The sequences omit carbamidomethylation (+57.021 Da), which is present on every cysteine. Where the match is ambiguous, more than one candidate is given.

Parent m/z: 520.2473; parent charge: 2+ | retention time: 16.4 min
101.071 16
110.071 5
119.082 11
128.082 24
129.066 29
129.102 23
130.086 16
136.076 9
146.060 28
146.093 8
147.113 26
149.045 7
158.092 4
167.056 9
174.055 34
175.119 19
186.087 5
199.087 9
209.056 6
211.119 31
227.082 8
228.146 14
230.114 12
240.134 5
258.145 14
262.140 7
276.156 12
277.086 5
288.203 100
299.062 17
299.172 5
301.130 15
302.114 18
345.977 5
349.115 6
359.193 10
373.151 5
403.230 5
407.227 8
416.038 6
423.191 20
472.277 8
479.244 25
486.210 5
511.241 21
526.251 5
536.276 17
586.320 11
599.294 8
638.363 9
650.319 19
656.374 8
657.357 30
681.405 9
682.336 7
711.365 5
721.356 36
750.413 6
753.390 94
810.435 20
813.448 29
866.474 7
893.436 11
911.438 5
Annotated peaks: 101.071 a1+; 129.102 y1-H2O+; 130.086 y1-NH3+; 147.113 y1+; 258.145 y2-H2O+; 276.156 y2+; 299.172 internal ANL; 301.130 b2-H2O+; 302.114 b2-NH3+; 359.193 y3-CH4SO+; 373.151 b3-NH3+; 423.191 y3+; 472.277 y4-CH4SO+; 486.210 b4-H2O+; 511.241 p-H2O++; 536.276 y4+; 586.320 y5-CH4SO+; 599.294 b5-H2O+; 650.319 y5+; 657.357 y6-CH4SO+; 721.356 y6+; 911.438 y7+
Best match: QW[Trp->Kynurenin]ANLM[Oxidation]EK (confidence 90%)
PTMs: oxidation to kynurenine on W2 and oxidation on M6
Precursor error: -0.4 ppm
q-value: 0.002
Source protein: Apolipoprotein E (Apoe, P08226)
Taxon: Mus musculus
Order taken from the database: none

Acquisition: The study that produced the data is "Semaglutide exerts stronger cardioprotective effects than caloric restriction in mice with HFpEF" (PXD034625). Sample origin: Mus musculus. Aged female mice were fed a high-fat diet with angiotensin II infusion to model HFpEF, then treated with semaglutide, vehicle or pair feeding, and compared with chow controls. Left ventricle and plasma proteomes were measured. The sample: material: blood plasma. Protease used: trypsin. Fragmentation by HCD.